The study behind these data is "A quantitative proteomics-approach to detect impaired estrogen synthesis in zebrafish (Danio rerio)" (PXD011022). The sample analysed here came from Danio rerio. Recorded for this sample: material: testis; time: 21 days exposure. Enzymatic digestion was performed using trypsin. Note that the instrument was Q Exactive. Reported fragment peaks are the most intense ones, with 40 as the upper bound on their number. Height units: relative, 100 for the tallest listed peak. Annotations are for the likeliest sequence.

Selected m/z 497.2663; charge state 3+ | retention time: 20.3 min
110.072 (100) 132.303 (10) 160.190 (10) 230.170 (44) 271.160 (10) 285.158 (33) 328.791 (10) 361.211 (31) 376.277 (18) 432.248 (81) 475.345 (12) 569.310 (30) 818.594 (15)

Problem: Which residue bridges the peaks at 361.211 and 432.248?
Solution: For a gap of 71.037, the match is alanine (A), with residue mass 71.037.

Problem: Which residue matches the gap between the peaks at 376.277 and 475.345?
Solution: That is a gap of 99.068, so it matches valine (V) (residue mass 99.068).

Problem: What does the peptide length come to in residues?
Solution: Its length is 9 residues.

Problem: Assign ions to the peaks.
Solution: 110.07 is Imm-H, 432.25 is b2, 230.17 is intact tag, 285.16 is b3++, 361.21 is b1, 569.31 is b3, 376.28 is y1, 475.35 is y2

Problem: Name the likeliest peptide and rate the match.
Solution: (+229.16)-MAHAMDEVK(+229.16)
Estimated probability: 99%

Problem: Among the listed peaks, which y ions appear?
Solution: y1 and y2.